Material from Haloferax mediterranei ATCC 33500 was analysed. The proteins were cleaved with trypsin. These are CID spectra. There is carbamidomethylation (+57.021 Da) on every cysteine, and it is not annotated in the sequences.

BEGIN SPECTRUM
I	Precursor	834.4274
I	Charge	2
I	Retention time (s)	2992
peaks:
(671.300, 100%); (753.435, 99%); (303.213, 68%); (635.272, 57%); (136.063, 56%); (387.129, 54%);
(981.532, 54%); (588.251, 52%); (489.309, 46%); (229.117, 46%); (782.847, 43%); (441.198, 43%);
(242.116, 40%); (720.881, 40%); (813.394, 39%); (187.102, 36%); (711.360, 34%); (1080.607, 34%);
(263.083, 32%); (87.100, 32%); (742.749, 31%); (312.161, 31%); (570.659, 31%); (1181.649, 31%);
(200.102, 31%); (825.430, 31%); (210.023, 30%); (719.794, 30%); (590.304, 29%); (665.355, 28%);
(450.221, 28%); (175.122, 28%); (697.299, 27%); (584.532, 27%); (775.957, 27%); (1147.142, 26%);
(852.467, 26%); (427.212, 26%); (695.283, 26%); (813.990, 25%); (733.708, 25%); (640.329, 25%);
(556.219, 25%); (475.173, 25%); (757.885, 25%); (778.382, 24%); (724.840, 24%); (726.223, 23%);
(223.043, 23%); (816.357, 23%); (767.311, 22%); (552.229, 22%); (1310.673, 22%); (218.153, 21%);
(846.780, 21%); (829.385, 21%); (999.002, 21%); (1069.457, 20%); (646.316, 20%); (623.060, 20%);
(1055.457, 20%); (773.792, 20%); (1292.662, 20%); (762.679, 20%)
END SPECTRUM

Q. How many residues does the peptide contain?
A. Number of residues: 14.

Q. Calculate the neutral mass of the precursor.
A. Mass (neutral) 1666.840 Da, computed as (m/z − 1.00728) × 2.

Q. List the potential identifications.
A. {"IDEETVEVYTSVKR": 0.99}

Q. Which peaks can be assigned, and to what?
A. {"y1": 175.122, "b2": 229.117, "y2": 303.213, "y4": 489.309, "b5": 588.251, "y12-H2O++": 711.360, "y6": 753.435, "b7": 816.357, "precursor-H2O++": 825.430, "y8": 981.532, "y9": 1080.607, "y10": 1181.649, "y11-H2O": 1292.662, "y11": 1310.673}

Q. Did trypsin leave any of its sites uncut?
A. 1; cleavage was missed after K13.

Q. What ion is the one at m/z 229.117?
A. mz=229.117; ion=b2; description=the first 2 residues (ID), charge 1+

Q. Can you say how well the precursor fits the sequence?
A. The m/z calculates to 834.4280, so the error is -0.7 ppm.